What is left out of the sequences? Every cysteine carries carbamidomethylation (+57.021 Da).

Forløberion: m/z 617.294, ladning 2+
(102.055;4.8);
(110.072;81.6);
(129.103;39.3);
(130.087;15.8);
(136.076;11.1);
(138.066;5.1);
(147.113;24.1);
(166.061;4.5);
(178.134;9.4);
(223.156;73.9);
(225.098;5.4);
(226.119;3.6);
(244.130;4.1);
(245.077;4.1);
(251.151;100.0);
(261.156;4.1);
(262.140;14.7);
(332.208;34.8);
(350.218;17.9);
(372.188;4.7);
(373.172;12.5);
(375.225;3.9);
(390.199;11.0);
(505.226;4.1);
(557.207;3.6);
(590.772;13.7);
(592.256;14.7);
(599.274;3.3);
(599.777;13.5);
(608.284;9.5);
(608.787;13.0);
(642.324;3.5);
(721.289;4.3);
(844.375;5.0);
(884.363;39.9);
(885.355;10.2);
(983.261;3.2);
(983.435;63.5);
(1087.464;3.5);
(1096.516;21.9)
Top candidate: HLVYESDQN[Deamidated]K (prob. 85%) / HLVYESDQ[Deamidated]NK (prob. 15%)
Calculated mass: 1232.5673 Da | Matched intensity: 87% | From protein: Calumenin (CALU, O43852) | Residues: 272-281 | Taxon: Homo sapiens | Residues whose order the peaks leave open: Y4-E5
Explained peaks for the first candidate: 147.113 = y1 | 262.140 = y2 | 390.199 = y3 | 505.226 = y4 | 592.256 = y5 | 884.363 = y7 | 983.435 = y8 | 1096.516 = y9 | 251.151 = b2 | 350.218 = b3 | 642.324 = b5 | 1087.464 = b9 | 129.103 = y1-H2O | 130.087 = y1-NH3 | 244.130 = y2-H2O | 372.188 = y3-H2O | 373.172 = y3-NH3 | 332.208 = b3-H2O | 223.156 = a2 | 608.284 = p-H2O++ | 102.055 = imm(E) | 110.072 = imm(H) | 136.076 = imm(Y) | 608.787 = p-H2O++ M+1

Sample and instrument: The sample under study is from Homo sapiens. Conditions of this sample: method: Q Exactive, LC-MS/MS. The proteins underwent trypsin digestion. Ion dissociation was performed by HCD.